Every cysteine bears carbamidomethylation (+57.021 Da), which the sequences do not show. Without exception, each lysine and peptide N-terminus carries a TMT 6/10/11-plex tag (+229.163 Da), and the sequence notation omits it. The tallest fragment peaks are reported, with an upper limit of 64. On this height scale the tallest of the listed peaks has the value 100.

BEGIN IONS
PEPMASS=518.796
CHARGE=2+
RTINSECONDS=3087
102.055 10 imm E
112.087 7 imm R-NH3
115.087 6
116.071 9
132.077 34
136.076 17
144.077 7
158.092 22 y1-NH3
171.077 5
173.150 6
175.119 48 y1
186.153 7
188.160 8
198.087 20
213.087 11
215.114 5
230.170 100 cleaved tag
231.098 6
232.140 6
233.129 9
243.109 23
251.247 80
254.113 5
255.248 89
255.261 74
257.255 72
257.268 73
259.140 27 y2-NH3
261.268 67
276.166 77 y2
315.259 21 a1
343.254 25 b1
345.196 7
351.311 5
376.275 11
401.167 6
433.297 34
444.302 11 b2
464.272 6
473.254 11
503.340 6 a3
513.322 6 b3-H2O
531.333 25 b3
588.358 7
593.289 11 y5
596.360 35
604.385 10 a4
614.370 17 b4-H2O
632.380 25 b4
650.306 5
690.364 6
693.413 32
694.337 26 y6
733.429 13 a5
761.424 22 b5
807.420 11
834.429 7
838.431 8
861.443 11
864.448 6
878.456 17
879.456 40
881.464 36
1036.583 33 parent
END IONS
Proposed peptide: ITSTETR
Assignment confidence: 99%
Chemical formula: C40[13C]4H78N11[15N]O16 | Theoretical neutral mass: 1035.5763 Da | Matched intensity: 36% | Organism: Mytilus galloprovincialis | Order not shown by the fragments: none

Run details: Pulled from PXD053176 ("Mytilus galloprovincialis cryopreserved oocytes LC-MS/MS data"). The sample originates from Mytilus galloprovincialis. Recorded for this sample: material: oocytes; multiplexed conditions: seawater control, DMSO 1.5 M, ethylene glycol 1.5 M, each cryoprotectant with flash freezing or monitored slow freezing; fraction: 2. The proteins were cleaved with trypsin. Measurements were performed with LTQ Orbitrap Elite as the instrument.